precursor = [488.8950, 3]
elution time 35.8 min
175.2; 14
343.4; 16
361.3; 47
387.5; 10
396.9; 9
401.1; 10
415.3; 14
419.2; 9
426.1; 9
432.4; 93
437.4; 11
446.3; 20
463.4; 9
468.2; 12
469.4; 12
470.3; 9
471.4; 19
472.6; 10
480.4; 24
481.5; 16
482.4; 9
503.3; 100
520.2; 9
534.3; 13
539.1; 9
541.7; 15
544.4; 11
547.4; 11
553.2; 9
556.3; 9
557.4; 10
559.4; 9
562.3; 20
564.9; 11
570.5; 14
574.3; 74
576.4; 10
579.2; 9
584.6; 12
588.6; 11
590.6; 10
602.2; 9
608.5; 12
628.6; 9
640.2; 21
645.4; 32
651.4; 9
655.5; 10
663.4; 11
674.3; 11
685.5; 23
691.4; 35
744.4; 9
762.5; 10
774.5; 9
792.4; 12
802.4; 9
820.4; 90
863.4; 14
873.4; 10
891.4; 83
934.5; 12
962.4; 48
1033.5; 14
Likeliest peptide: FREEEEAAAAGER (99%)
Modifications: none
Elemental formula: C60H93N19O24
Calculated mass: 1463.6641 Da
Error: -0.6 ppm
Species: Pogona vitticeps
Measured neutral mass: 1463.663 Da
Residues the ladder does not order: F1-E4, G11-E12
Fragment matches: y1 at 175.2 | y3 at 361.3 | b3-H2O or y4-NH3 at 415.3 | y4 at 432.4 | b7-H2O²⁺ at 437.4 | b7²⁺ at 446.3 | y5 at 503.3 | a4 at 534.3 | b4 at 562.3 | y6 at 574.3 | y7 at 645.4 | b5-NH3 at 674.3 | b5 at 691.4 | y8 at 774.5 | b6-H2O at 802.4 | b6 at 820.4 | b7-H2O at 873.4 | b7 at 891.4 | b8 at 962.4 | b9 at 1033.5

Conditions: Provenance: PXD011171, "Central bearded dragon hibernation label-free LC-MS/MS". The sample material stems from Pogona vitticeps. Enzyme used for proteolysis: trypsin. For these measurements the instrument was Orbitrap Fusion Lumos. Fragment masses are of low resolution, good to about 0.5 m/z.